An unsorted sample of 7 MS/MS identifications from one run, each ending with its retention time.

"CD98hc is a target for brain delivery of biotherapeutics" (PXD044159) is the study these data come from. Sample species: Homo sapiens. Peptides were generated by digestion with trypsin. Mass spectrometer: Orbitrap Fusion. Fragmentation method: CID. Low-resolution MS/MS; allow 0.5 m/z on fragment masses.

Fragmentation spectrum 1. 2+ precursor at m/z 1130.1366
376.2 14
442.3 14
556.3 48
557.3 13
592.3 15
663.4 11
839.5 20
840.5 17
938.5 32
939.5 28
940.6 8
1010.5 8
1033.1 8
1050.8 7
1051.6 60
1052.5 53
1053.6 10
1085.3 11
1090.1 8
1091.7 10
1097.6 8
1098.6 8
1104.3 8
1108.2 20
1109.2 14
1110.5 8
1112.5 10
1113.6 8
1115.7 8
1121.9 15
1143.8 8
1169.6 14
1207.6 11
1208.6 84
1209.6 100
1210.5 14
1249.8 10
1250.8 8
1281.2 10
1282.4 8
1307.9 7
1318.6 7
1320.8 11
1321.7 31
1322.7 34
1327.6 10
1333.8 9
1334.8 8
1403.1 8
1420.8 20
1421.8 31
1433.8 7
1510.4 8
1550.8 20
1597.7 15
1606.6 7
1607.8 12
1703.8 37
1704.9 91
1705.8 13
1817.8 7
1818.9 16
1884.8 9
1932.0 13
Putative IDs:
* [+229.1629]-VLNPGEVLPTAFEASEK[+229.1629]	confident, 99%
Assignments: 376.2 -> y1; 592.3 -> y3; 663.4 -> y4; 939.5 -> y6; 1010.5 -> y7; 1208.6 -> y9; 1321.7 -> y10; 1420.8 -> y11; 1703.8 -> y14; 1817.8 -> y15; 442.3 -> b2; 556.3 -> b3; 839.5 -> b6; 938.5 -> b7; 1051.6 -> b8; 1249.8 -> b10; 1320.8 -> b11; 557.3 -> b3 iso1; 940.6 -> y6 iso1; 1250.8 -> b10 iso1
RT (min): 161.3

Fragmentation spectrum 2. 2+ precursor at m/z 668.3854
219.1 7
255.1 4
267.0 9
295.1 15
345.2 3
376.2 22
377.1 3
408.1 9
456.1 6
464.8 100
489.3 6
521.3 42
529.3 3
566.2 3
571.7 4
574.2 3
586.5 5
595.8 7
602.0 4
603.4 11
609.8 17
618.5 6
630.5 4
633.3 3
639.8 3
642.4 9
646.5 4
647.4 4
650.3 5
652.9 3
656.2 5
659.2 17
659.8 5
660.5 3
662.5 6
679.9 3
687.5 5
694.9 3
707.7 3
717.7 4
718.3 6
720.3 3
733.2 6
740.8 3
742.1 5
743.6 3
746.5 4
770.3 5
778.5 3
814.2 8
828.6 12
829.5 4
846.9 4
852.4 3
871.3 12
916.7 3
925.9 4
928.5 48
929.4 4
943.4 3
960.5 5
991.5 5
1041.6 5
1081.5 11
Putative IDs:
* YMLPLDNLK[+229.1629]	fairly confident, 90%
Assignments: 376.2 -> y1; 489.3 -> y2; 603.4 -> y3; 718.3 -> y4; 928.5 -> y6; 464.8 -> y6++; 1041.6 -> y7; 521.3 -> y7++; 295.1 -> b2; 408.1 -> b3; 960.5 -> b8; 943.4 -> b8-NH3; 267.0 -> a2; 659.2 -> precursor-H2O++; 377.1 -> y1 iso1; 929.4 -> y6 iso1
RT (min): 114.7

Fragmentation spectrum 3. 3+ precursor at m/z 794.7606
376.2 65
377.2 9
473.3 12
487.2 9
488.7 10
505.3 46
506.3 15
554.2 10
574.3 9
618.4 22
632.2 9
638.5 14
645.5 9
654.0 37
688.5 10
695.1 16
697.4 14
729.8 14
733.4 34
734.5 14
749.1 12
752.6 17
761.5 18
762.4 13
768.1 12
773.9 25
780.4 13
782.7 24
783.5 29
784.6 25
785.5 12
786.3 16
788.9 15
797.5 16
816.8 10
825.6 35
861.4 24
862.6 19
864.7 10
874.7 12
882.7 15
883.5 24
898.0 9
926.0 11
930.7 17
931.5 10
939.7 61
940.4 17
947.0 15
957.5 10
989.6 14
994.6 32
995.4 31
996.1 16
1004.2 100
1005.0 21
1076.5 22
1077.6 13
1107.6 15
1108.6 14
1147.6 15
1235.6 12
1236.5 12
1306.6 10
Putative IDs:
* HWIASGQTLLQASQQDLEK[+229.1629]	confident, 99%
Assignments: 376.2 -> y1; 505.3 -> y2; 618.4 -> y3; 733.4 -> y4; 861.4 -> y5; 989.6 -> y6; 1076.5 -> y7; 1147.6 -> y8; 574.3 -> y8++; 638.5 -> y9++; 695.1 -> y10++; 780.4 -> b7; 994.6 -> b9; 1107.6 -> b10; 554.2 -> b10++; 1235.6 -> b11; 1306.6 -> b12; 654.0 -> b12++; 697.4 -> b13++; 761.5 -> b14++; 825.6 -> b15++; 939.7 -> b17++; 1004.2 -> b18++; 488.7 -> b9-H2O++; 688.5 -> b13-H2O++; 788.9 -> precursor-H2O+++; 377.2 -> y1 iso1; 506.3 -> y2 iso1; 734.5 -> y4 iso1; 1077.6 -> y7 iso1
RT (min): 102.2

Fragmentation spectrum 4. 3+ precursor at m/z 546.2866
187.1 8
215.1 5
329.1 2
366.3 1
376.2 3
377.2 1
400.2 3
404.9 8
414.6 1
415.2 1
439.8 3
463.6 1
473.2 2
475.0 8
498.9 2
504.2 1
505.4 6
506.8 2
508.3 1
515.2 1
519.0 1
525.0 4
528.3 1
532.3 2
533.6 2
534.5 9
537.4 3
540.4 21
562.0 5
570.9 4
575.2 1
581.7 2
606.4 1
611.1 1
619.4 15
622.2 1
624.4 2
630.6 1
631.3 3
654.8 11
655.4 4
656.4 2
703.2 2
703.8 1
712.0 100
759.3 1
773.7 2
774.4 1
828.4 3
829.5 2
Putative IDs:
* TLNADLMM[+15.9949]FAHK[+229.1629]	fairly confident, 95%
Assignments: 376.2 -> y1; 439.8 -> y5++; 505.4 -> y6++; 562.0 -> y7++; 619.4 -> y8++; 654.8 -> y9++; 712.0 -> y10++; 475.0 -> y10+++; 215.1 -> b2; 400.2 -> b4; 631.3 -> b11++; 187.1 -> a2; 540.4 -> precursor-H2O+++; 377.2 -> y1 iso1
RT (min): 89.4

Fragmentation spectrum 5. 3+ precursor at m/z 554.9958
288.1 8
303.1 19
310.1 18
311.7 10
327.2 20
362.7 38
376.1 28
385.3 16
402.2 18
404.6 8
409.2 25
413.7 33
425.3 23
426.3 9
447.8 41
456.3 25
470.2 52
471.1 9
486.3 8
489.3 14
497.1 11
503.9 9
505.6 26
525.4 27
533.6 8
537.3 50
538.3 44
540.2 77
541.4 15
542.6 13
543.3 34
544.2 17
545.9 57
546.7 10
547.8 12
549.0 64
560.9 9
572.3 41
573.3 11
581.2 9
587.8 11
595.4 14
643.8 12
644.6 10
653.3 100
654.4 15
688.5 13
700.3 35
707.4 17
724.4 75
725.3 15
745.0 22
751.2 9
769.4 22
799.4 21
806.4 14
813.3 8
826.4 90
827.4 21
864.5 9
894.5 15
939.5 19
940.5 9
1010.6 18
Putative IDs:
* [+229.1629]-LISPEGLAIDHIR	confident, 99%
Assignments: 288.1 -> y2; 425.3 -> y3; 540.2 -> y4; 653.3 -> y5; 327.2 -> y5++; 724.4 -> y6; 362.7 -> y6++; 894.5 -> y8; 447.8 -> y8++; 560.9 -> y10++; 456.3 -> b2; 543.3 -> b3; 769.4 -> b5; 826.4 -> b6; 413.7 -> b6++; 939.5 -> b7; 470.2 -> b7++; 1010.6 -> b8; 688.5 -> b11++; 745.0 -> b12++; 404.6 -> b6-H2O++; 549.0 -> precursor-H2O+++; 426.3 -> y3 iso1; 541.4 -> y4 iso1; 654.4 -> y5 iso1; 725.3 -> y6 iso1; 827.4 -> b6 iso1; 940.5 -> b7 iso1
RT (min): 109.7

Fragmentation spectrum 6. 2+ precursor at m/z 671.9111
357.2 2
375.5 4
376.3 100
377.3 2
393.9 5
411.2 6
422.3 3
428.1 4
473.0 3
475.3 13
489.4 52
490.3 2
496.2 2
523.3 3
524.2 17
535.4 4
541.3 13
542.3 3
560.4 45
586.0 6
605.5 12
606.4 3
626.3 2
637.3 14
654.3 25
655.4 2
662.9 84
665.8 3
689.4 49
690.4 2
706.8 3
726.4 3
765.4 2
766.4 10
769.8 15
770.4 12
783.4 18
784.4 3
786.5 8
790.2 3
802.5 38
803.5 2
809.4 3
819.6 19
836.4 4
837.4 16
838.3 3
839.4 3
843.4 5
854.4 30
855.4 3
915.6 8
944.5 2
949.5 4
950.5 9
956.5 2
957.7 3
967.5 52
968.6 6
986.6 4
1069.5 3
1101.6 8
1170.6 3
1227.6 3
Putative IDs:
* QLDALLEALK[+229.1629]	confident, 99%
Assignments: 376.3 -> y1; 489.4 -> y2; 560.4 -> y3; 689.4 -> y4; 802.5 -> y5; 915.6 -> y6; 986.6 -> y7; 1101.6 -> y8; 357.2 -> b3; 428.1 -> b4; 541.3 -> b5; 654.3 -> b6; 783.4 -> b7; 854.4 -> b8; 967.5 -> b9; 411.2 -> b4-NH3; 523.3 -> b5-H2O; 524.2 -> b5-NH3; 637.3 -> b6-NH3; 765.4 -> b7-H2O; 766.4 -> b7-NH3; 836.4 -> b8-H2O; 837.4 -> b8-NH3; 949.5 -> b9-H2O; 950.5 -> b9-NH3; 662.9 -> precursor-H2O++; 377.3 -> y1 iso1; 490.3 -> y2 iso1; 542.3 -> b5 iso1; 655.4 -> b6 iso1; 690.4 -> y4 iso1; 803.5 -> y5 iso1; 838.3 -> b8-NH3 iso1; 855.4 -> b8 iso1
RT (min): 148.8

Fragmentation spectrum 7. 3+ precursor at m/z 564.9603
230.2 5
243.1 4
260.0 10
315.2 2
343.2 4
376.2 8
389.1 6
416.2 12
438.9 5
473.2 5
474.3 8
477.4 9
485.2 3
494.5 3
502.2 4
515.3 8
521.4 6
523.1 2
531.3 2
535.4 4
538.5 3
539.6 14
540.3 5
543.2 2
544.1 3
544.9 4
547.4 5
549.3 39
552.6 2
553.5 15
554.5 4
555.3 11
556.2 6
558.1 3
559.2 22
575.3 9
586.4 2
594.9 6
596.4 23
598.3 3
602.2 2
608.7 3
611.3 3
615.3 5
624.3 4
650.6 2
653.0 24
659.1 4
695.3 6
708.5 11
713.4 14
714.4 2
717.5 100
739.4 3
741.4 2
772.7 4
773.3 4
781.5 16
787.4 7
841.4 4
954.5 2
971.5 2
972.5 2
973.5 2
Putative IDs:
* MQELLMAHDFTK[+229.1629]	confident, 99%
Assignments: 376.2 -> y1; 477.4 -> y2; 624.3 -> y3; 739.4 -> y4; 474.3 -> y6++; 539.6 -> y7++; 596.4 -> y8++; 653.0 -> y9++; 717.5 -> y10++; 781.5 -> y11++; 260.0 -> b2; 389.1 -> b3; 502.2 -> b4; 615.3 -> b5; 954.5 -> b8; 535.4 -> b9++; 708.5 -> y10-H2O++; 559.2 -> precursor-H2O+++
RT (min): 76.6